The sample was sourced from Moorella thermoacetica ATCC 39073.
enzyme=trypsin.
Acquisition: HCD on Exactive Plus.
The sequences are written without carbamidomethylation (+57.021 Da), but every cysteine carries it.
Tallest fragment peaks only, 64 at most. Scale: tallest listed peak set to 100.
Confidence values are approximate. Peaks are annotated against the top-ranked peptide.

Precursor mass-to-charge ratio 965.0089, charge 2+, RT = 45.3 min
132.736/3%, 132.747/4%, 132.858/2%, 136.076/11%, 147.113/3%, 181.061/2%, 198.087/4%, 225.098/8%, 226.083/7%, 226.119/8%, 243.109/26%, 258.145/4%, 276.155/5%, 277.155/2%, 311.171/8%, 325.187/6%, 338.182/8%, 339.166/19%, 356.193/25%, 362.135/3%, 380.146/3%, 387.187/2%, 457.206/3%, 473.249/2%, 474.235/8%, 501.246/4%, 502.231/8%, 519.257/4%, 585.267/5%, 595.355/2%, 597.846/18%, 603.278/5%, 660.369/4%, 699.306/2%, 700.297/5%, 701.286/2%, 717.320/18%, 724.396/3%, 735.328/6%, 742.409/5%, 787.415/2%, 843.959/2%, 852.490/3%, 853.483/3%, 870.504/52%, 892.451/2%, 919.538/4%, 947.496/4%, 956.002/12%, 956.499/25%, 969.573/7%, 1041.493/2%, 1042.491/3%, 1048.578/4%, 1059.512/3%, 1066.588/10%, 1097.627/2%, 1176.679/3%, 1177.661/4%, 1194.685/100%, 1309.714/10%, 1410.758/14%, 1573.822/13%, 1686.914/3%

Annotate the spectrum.
y10 (1194.685) | y7 (870.504) | b2 (243.109) | parent-17^2+ (956.499) | b3 (356.193) | b3-17 (339.166) | b6-18 (717.320) | y10^2+ (597.846) | y12 (1410.758) | y13 (1573.822) | parent-18^2+ (956.002) | immonium Y (136.076) | y11 (1309.714) | b2-18 (225.098) | b3-18 (338.182) | internal PQ (226.119) | b4-17 (502.231) | y8 (969.573) | b2-17 (226.083) | internal PQV (325.187) | b6 (735.328) | y2 (276.155) | b5-17 (603.278) | b4-18 (501.246) | y5 (660.369) | y10-17 (1177.661) | b4 (519.257) | y2-18 (258.145) | y14 (1686.914) | y7-17 (853.483) | internal YTD (380.146) | y10-18 (1176.679) | b9 (1059.512) | y7-18 (852.490) | internal PIRVEE (724.396) | y1 (147.113) | internal YTD-18 (362.135) | b9-17 (1042.491) | y9 (1097.627) | y14^2+ (843.959) | internal PIRVE (595.355) | y3-18 (387.187) | y13^2+ (787.415) | internal LY (277.155) | b9-18 (1041.493)

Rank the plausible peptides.
QNLYTDPQVPIRVEEK (99%)

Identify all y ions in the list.
y1, y2, y5, y7, y8, y9, y10, y11, y12, y13 and y14.

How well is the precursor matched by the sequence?
The mass error is +1.5 ppm, as the calculated m/z is 965.0074.

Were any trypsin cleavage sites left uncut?
It contains 1, located after R12.

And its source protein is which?
Corrinoid/iron-sulfur protein large subunit (acsC, Q07340), residues 309 to 324 (not unique: other genes encoding it, 1).